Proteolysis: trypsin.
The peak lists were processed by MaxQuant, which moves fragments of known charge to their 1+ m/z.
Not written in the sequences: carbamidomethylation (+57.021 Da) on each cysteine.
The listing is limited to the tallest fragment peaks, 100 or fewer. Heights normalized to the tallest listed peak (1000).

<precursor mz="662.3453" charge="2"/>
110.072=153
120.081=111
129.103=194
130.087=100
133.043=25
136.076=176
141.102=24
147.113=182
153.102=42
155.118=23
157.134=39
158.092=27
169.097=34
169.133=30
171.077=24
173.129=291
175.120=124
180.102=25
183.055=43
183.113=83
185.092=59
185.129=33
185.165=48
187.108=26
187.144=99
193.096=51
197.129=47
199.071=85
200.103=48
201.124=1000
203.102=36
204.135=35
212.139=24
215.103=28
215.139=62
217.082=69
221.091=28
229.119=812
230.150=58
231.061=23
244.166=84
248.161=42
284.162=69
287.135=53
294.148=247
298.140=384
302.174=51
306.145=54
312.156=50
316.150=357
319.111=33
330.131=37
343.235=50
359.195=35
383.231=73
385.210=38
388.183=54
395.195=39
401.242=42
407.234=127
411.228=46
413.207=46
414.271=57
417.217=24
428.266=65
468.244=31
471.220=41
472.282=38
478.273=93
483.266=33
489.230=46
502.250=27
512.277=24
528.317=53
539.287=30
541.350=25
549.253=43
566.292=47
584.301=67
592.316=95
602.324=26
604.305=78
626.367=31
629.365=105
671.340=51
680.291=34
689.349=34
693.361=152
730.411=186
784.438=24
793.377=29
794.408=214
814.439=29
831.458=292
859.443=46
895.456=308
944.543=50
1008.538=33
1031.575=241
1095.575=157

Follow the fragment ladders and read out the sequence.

The precursor at m/z 662.3453, charge 2+, has a neutral mass of 1322.676 Da.

The y ions, taken from the C-terminus, build up from water plus a proton (19.018):
y1 147.113: +128.095 = K
y2 294.148: +147.035 = M(+15.99)
y3 407.234: +113.086 = L/I
y4 478.273: +71.039 = A
y5 592.316: +114.043 = N
y6 693.361: +101.045 = T
y7 794.408: +101.047 = T
y8 895.456: +101.048 = T
y9 1008.538: +113.082 = L/I
y10 1095.575: +87.037 = S
Subtracting the last y ion from MH+: 228.11 = a gap consistent with D + L/I, or E + V, or M + P

From the N-terminus, the b series, with one proton (1.007) as its origin:
b2 229.119: +228.112 = a gap consistent with D + L/I, or E + V, or M + P
b3 316.150: +87.031 = S

That gives [gap 228.112]SLTTTNALM[Oxidation]K; these steps do not settle the rest. L is written for L/I.

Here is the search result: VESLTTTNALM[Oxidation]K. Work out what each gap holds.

Gap 228.112 -> VE (228.111)
Its calculated mass is 1322.675 Da, and the precursor gives 1322.676.

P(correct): 99%
Peak labels:
* 147.113 = y1
* 294.148 = y2
* 407.234 = y3
* 478.273 = y4
* 592.316 = y5
* 693.361 = y6
* 794.408 = y7
* 895.456 = y8
* 1008.538 = y9
* 1095.575 = y10
* 229.119 = b2
* 316.150 = b3
* 129.103 = y1-H2O
* 130.087 = y1-NH3
* 230.150 = y2-CH4SO
* 343.235 = y3-CH4SO
* 414.271 = y4-CH4SO
* 528.317 = y5-CH4SO
* 629.365 = y6-CH4SO
* 730.411 = y7-CH4SO
* 831.458 = y8-CH4SO
* 944.543 = y9-CH4SO
* 1031.575 = y10-CH4SO
* 539.287 = y10-H2O^2
* 298.140 = b3-H2O
* 411.228 = b4-H2O
* 512.277 = b5-H2O
* 201.124 = a2
* 157.134 = internal AL-CO
* 185.092 = internal TT-H2O
* 185.129 = internal AL
* 187.144 = internal LT-CO
* 197.129 = internal LT-H2O
* 199.071 = internal ES-H2O
* 203.102 = internal TT
* 215.139 = internal LT
* 217.082 = internal ES
* 284.162 = internal SLT-H2O
* 287.135 = internal TNA
* 302.174 = internal SLT
* 388.183 = internal TTNA